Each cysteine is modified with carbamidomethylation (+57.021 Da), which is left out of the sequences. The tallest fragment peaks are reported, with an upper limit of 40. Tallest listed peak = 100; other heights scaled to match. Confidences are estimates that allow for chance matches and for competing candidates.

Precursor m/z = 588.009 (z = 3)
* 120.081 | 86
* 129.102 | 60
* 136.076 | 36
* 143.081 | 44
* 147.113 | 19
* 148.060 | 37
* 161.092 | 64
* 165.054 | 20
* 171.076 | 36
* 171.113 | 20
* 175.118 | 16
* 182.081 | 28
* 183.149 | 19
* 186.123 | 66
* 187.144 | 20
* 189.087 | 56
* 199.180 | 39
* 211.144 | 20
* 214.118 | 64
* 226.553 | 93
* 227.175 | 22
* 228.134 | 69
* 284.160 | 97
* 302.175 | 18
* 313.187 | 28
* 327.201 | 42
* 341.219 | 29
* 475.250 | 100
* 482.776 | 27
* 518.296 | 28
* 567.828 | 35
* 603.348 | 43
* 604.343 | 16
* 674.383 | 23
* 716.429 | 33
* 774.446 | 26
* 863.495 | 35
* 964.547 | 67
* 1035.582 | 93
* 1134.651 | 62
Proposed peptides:
1) STLLNVVATFIKPSSGK (75%)
2) STLLNVVATFLKPSSGK (25%)
Mass alone cannot separate the I and L versions.
Marked peaks (top candidate):
| m/z | ion |
|---|---|
| 120.081 | immonium F |
| 129.102 | y(1)-H2O |
| 147.113 | y(1) |
| 161.092 | a(2) |
| 171.076 | b(2)-H2O |
| 171.113 | internal VA |
| 186.123 | y(2)-H2O |
| 189.087 | b(2) |
| 199.180 | internal LL-CO |
| 214.118 | internal NV |
| 227.175 | internal LL |
| 228.134 | internal LN |
| 284.160 | b(3)-H2O |
| 302.175 | b(3) |
| 313.187 | internal NVV |
| 327.201 | internal LNV |
| 341.219 | internal LLN |
| 475.250 | y(5) |
| 482.776 | y(9) 2+ |
| 518.296 | y(10) 2+ |
| 567.828 | y(11) 2+ |
| 603.348 | y(6) |
| 674.383 | y(13) 2+ |
| 716.429 | y(7) |
| 863.495 | y(8) |
| 964.547 | y(9) |
| 1035.582 | y(10) |
| 1134.651 | y(11) |

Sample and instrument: The material is from Fervidobacterium pennivorans DSM 9078. Experimental condition: strain: DSM 9078; genome: CP003260. Protein digestion was performed with trypsin. Measured on Orbitrap Exploris 480.